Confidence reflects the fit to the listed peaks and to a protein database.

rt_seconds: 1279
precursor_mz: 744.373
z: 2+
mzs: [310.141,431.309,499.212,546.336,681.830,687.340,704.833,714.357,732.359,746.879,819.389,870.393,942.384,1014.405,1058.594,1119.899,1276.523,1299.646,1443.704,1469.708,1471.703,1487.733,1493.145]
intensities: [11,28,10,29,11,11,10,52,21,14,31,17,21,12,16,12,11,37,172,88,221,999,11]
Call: AVQGAELSEAGN(+0.98)GKR (50%); or other (50%)
Peaks accounted for: 714.357 [y7-H2O]; 732.359 [y7]; 819.389 [y8]; 1299.646 [y13-H2O]

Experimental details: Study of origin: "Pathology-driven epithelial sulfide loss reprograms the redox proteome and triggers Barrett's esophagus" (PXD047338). The sample material stems from Homo sapiens. Conditions of this sample: material: esophageal biopsy. Protein digestion was performed with trypsin. Spectrometer: timsTOF Pro 2.